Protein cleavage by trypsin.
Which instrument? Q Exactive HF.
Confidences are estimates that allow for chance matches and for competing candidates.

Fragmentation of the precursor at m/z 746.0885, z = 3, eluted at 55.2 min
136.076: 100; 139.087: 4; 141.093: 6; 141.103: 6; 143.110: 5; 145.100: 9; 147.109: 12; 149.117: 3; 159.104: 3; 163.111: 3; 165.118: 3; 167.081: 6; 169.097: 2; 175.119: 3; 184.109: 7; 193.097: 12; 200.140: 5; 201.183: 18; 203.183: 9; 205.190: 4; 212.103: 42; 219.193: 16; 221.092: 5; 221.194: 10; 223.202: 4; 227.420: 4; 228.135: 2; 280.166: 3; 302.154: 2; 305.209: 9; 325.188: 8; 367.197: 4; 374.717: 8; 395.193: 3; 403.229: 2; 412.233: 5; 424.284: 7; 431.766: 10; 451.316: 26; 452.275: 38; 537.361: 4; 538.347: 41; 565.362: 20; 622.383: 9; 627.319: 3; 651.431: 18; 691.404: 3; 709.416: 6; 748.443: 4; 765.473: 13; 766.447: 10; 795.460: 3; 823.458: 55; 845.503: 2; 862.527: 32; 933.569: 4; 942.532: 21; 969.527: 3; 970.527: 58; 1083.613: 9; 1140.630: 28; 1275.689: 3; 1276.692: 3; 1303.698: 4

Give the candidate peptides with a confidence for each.
  [iTRAQ8plex]-FLGSGGFIGYAPNLSK[iTRAQ8plex] [firm]

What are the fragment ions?
451.316 [y1+], 538.347 [y2+], 651.431 [y3+], 765.473 [y4+], 862.527 [y5+], 431.766 [y5++], 933.569 [y6+], 452.275 [b1+], 565.362 [b2+], 622.383 [b3+], 709.416 [b4+], 823.458 [b6+], 970.527 [b7+], 1083.613 [b8+], 1140.630 [b9+], 1303.698 [b10+], 845.503 [y5-NH3+], 691.404 [b4-H2O+], 424.284 [a1+], 795.460 [a6+], 942.532 [a7+], 141.103 [int AP-CO], 169.097 [int AP], 184.109 [int PN-CO], 193.097 [int GY-CO], 200.140 [int NL-CO], 212.103 [int PN], 221.092 [int GY], 228.135 [int NL], 325.188 [int PNL], 136.076 [Y immonium], 305.209 [whole tag]

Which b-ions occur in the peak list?
b1, b2, b3, b4, b6, b7, b8, b9 and b10.

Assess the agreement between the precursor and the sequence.
The theoretical m/z is 746.0910, which gives an error of -3.4 ppm.